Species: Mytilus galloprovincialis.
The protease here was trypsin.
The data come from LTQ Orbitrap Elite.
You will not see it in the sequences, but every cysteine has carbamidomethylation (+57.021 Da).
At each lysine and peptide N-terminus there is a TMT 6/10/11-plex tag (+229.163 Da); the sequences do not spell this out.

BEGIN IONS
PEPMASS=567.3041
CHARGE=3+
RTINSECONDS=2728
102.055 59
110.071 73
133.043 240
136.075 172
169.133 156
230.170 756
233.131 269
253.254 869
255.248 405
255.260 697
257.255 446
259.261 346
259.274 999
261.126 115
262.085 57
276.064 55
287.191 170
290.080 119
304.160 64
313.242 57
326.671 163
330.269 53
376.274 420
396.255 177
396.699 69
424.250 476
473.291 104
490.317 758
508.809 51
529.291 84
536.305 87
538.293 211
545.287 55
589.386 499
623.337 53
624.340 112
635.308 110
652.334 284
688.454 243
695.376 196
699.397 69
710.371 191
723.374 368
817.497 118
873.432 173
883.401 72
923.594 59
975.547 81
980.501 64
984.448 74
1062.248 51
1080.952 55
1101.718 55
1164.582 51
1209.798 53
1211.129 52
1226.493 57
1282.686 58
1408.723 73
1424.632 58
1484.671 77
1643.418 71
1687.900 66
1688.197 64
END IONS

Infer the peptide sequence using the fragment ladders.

The neutral mass is 1698.890 Da for the 3+ precursor at m/z 567.3041.

The y ions, taken from the C-terminus, build up from water plus a proton (19.018):
y1 376.274: +357.256 = K(+229.16)
y2 490.317: +114.043 = N
y3 589.386: +99.069 = V
y4 688.454: +99.068 = V
y5 817.497: +129.043 = E
What remains between the final y ion and the whole peptide (MH+)? 882.40 = an unassigned stretch

For the b series, read from the N-terminus and start from a proton (1.007):
b1 287.191: +286.184 = G with the terminal +229.16
b2 424.250: +137.059 = H
b3 538.293: +114.043 = N
b4 652.334: +114.041 = N
b5 723.374: +71.040 = A
b6 883.401: +160.027 = C(+57.02)

The peptide matched here is GHNNACEVVNK; its mass is calculated as 1698.888 Da.

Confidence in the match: almost certain, 99%
Assigned peaks: {"y1": 376.274, "y2": 490.317, "y3": 589.386, "y4": 688.454, "y5": 817.497, "b1": 287.191, "b2": 424.250, "b3": 538.293, "b4": 652.334, "b4²⁺": 326.671, "b5": 723.374, "b6": 883.401, "y2-NH3": 473.291, "b4-NH3": 635.308, "a2": 396.255, "a4": 624.340, "a5": 695.376, "imm E": 102.055, "imm H": 110.071, "imm C(cam)": 133.043, "cleaved tag": 230.170}